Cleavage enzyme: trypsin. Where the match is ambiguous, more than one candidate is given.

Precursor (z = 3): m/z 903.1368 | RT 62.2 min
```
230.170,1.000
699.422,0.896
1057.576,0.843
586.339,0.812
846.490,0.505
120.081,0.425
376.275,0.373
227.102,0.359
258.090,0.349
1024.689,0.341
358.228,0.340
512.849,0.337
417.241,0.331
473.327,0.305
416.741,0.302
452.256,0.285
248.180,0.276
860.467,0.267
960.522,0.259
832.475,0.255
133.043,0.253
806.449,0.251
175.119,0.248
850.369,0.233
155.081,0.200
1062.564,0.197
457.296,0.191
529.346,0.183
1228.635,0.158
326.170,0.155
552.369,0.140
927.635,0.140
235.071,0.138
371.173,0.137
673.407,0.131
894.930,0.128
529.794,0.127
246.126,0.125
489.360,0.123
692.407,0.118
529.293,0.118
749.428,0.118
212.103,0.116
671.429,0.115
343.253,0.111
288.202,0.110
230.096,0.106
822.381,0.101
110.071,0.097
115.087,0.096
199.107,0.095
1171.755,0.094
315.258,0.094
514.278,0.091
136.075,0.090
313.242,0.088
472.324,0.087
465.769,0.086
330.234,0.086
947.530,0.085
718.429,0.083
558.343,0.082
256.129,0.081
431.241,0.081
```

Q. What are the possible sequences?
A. (tmt)-QVEIFTDGSC(cam)LGNPGPGGYGAILR, 0.90

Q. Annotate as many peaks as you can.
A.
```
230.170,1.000 whole tag
699.422,0.896 b(4)
1057.576,0.843 y(11)
586.339,0.812 b(3)
846.490,0.505 b(5)
120.081,0.425 imm(F)
376.275,0.373 unassigned
227.102,0.359 unassigned
258.090,0.349 unassigned
1024.689,0.341 unassigned
358.228,0.340 b(1)
512.849,0.337 unassigned
417.241,0.331 unassigned
473.327,0.305 unassigned
416.741,0.302 unassigned
452.256,0.285 y(9)^2+
248.180,0.276 unassigned
860.467,0.267 unassigned
960.522,0.259 y(10)
832.475,0.255 unassigned
133.043,0.253 imm(C(cam))
806.449,0.251 y(8)
175.119,0.248 y(1)
850.369,0.233 unassigned
155.081,0.200 int. PG
1062.564,0.197 b(7)
457.296,0.191 b(2)
529.346,0.183 y(5)
1228.635,0.158 y(13)
326.170,0.155 unassigned
552.369,0.140 unassigned
927.635,0.140 unassigned
235.071,0.138 unassigned
371.173,0.137 unassigned
673.407,0.131 unassigned
894.930,0.128 unassigned
529.794,0.127 y(11)^2+ isotope
246.126,0.125 unassigned
489.360,0.123 unassigned
692.407,0.118 y(6)
529.293,0.118 y(11)^2+
749.428,0.118 y(7)
212.103,0.116 int. NP
671.429,0.115 a(4)
343.253,0.111 unassigned
288.202,0.110 y(2)
230.096,0.106 unassigned
822.381,0.101 unassigned
110.071,0.097 unassigned
115.087,0.096 unassigned
199.107,0.095 unassigned
1171.755,0.094 unassigned
315.258,0.094 unassigned
514.278,0.091 unassigned
136.075,0.090 imm(Y)
313.242,0.088 unassigned
472.324,0.087 y(4)
465.769,0.086 unassigned
330.234,0.086 a(1)
947.530,0.085 b(6)
718.429,0.083 unassigned
558.343,0.082 a(3)
256.129,0.081 unassigned
431.241,0.081 unassigned
```

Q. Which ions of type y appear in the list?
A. y1, y2, y4, y5, y6, y7, y8, y9, y10, y11 and y13.

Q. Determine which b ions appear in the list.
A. b1, b2, b3, b4, b5, b6 and b7.

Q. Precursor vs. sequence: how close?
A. That is an error of +9.1 ppm, since the calculated m/z is 903.1286.

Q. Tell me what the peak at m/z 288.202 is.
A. It is y(2) at m/z 288.202: the last 2 residues (LR), charge 1+.